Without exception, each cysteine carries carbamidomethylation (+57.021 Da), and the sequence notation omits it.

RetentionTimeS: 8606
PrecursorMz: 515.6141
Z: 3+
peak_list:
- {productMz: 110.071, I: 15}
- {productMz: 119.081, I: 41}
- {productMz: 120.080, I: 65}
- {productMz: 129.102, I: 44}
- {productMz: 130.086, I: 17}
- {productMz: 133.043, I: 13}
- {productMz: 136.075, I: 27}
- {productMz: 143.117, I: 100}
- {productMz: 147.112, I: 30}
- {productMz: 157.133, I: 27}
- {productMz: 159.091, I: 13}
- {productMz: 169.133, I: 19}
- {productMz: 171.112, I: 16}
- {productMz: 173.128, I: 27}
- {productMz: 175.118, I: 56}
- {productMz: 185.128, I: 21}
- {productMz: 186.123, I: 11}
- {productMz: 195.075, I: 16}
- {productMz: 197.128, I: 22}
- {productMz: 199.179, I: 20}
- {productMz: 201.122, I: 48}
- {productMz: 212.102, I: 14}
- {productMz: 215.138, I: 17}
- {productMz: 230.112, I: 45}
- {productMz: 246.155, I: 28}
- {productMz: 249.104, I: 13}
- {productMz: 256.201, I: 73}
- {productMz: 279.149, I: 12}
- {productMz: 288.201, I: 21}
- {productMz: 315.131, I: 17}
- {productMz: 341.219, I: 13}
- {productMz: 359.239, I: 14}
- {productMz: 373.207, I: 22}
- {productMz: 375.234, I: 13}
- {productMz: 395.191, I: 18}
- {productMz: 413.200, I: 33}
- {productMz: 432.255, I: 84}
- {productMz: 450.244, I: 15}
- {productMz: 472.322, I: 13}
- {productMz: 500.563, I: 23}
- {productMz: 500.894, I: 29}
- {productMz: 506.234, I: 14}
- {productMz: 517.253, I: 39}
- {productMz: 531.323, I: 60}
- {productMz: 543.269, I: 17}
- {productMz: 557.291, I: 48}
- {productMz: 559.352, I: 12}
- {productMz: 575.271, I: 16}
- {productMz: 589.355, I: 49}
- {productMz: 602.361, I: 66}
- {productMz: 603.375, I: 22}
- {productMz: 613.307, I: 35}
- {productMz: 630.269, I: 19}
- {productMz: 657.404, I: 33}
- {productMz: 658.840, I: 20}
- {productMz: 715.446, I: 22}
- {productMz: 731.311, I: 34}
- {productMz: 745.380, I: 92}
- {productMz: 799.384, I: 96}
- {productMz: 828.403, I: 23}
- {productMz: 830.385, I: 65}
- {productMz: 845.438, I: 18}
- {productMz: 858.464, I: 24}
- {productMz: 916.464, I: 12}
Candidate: SLKGDDDVLAVGLSR - secure, 99%
Share of listed intensity explained: 27%; Bonds covered: 8 of 14; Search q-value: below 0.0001; Precursor neutral mass: 1543.820 Da
Fragment matches: {"a2": 173.13, "y1": 175.12, "b2": 201.12, "internal LAVG": 341.22, "y3": 375.23, "y4": 432.26, "y5": 531.32, "b11++": 557.29, "y6": 602.36, "y7": 715.45, "b7": 731.31, "b8": 830.39}

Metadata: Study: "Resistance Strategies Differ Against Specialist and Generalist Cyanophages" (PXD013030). The sample: organism: Synechococcus; treatment: cyanophage infection. Digestion protease: trypsin. Measured on Q Exactive (HCD).